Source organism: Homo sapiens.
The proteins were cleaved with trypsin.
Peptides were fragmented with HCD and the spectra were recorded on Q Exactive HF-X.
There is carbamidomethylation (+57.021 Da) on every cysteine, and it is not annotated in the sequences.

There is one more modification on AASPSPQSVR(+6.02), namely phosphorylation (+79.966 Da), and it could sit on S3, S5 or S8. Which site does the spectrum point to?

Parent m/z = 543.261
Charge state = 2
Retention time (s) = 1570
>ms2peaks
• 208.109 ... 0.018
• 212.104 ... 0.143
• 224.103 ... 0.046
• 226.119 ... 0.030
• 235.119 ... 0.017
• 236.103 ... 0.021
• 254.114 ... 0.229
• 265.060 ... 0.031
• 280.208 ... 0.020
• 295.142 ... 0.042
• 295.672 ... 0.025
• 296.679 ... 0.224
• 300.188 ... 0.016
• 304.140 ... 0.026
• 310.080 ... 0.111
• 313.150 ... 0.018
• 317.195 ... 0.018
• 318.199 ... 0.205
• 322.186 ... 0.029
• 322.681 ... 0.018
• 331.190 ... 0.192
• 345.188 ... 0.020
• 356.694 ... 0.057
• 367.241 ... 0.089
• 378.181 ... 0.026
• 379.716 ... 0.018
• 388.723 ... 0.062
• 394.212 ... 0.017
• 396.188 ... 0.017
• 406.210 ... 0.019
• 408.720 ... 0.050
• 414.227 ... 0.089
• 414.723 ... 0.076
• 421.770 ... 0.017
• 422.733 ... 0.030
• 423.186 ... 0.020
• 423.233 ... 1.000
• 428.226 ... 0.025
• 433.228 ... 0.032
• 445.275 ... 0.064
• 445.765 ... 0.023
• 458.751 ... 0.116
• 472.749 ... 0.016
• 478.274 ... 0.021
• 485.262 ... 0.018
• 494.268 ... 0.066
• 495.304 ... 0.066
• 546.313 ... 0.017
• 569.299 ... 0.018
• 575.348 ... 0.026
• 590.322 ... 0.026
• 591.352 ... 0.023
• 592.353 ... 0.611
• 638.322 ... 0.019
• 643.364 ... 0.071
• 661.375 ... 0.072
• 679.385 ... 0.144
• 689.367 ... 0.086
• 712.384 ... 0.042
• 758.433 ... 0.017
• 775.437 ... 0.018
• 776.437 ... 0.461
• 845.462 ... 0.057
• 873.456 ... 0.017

Answer: S3 (AAS(+79.97)PSPQSVR(+6.02)). The assignment to S3 agrees with b3 at 310.080, y6 at 679.385 and y7 at 776.437, while the assignment to S5 does not. Fits S3, not S8: y5(2+) at 296.679, y5 at 592.353 and y7 at 776.437.

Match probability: 0.99
Identified fragments:
ion	m/z
y8-H3PO4(2+)	423.233
y5	592.353
y7	776.437
y5(2+)	296.679
y6-H2O(2+)	331.190
y6	679.385
b3-H3PO4	212.104
y9-H3PO4(2+)	458.751
b3	310.080
y3	367.241
y6-H2O	661.375
y4	495.304
parent-H3PO4(2+)	494.268
y7(2+)	388.723
y8-H3PO4	845.462
internal SPQ-H2O	295.142
internal S(+79.97)P	265.060
internal PQ	226.119
y4-NH3	478.274
y2	280.208
y7-H2O(2+)	379.716
internal SPQ	313.150
y7-H2O	758.433
b5-H3PO4	396.188